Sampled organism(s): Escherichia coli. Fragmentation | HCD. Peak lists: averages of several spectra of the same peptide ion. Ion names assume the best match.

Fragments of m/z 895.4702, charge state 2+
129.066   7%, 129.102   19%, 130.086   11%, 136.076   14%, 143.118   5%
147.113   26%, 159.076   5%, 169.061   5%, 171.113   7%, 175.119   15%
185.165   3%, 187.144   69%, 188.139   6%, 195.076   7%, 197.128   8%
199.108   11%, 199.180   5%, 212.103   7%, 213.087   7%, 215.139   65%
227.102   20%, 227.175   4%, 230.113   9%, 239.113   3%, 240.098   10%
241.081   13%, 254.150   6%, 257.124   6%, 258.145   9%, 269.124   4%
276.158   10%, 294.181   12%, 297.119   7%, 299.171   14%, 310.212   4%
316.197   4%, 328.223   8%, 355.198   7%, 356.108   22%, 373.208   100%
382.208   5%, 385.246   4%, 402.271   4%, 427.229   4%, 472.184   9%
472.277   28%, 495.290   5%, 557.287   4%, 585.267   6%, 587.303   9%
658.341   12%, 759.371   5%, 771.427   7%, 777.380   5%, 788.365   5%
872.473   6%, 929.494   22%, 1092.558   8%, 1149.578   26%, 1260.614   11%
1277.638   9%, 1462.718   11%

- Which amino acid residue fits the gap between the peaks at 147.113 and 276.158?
  The interval measures 129.045 and matches glutamate (E), residue mass 129.043.

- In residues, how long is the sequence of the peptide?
  Length: 17 residues.

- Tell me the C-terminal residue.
  K, lysine.

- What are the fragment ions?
  147.113: y1
276.158: y2
373.208: y3
472.277: y4
587.303: y5
658.341: y6
771.427: y7
872.473: y8
929.494: y9
1092.558: y10
1149.578: y11
1277.638: y12
1462.718: y14
215.139: b2
328.223: b3
385.246: b4
129.102: y1-H2O
130.086: y1-NH3
258.145: y2-H2O
355.198: y3-H2O
1260.614: y12-NH3
197.128: b2-H2O
310.212: b3-H2O
495.290: b5-H2O
187.144: a2
143.118: internal-LG-CO
159.076: internal-GT
171.113: internal-LG
199.108: internal-PE-CO
199.180: internal-LL-CO
227.102: internal-PE
227.175: internal-LL
257.124: internal-QQ
299.171: internal-LGQ
427.229: internal-LGQQ
136.076: immonium Y

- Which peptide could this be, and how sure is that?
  {"TLLGQQGYGTLADVPEK": "99%"}

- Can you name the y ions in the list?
  y1, y2, y3, y4, y5, y6, y7, y8, y9, y10, y11, y12 and y14.